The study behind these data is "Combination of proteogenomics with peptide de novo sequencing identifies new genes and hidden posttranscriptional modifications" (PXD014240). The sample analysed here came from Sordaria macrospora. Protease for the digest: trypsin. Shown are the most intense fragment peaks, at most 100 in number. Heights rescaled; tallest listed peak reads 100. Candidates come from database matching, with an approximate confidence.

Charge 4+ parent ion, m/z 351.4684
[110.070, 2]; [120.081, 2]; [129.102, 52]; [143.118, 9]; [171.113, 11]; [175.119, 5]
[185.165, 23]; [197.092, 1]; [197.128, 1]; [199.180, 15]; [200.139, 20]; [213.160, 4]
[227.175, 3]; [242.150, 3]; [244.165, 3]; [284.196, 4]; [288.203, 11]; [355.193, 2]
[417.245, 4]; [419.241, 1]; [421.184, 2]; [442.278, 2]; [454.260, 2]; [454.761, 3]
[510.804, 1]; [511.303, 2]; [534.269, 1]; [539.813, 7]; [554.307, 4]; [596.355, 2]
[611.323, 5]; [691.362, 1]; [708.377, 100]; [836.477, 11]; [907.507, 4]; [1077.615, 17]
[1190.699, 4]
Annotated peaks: 110.070 [immonium H] | 143.118 [internal LG-CO] | 171.113 [internal LG] | 175.119 [y_1] | 185.165 [a_2] | 199.180 [internal IL-CO] | 200.139 [internal AK] | 213.160 [b_2] | 227.175 [internal IL] | 242.150 [internal GLA] | 284.196 [internal ILG] | 288.203 [y_2] | 417.245 [y_3] | 421.184 [internal PGHE] | 454.260 [y_8^2] | 510.804 [y_9^2] | 534.269 [internal PGHEL] | 554.307 [y_4] | 611.323 [y_5] | 708.377 [y_6] | 836.477 [y_7] | 907.507 [y_8] | 1077.615 [y_10] | 1190.699 [y_11]
Plausible peptides:
* VILGLAKPGHELR [99%]
Molecular formula: C64H111N19O16
Precursor mass error: -0.8 ppm
Explained intensity: 77%
From protein: Nudix hydrolase domain-containing protein (SMACR_04911, A0A8S8ZLJ3)
Species: Sordaria macrospora
Precursor neutral mass: 1401.844 Da
Residues whose order the peaks leave open: V1-I2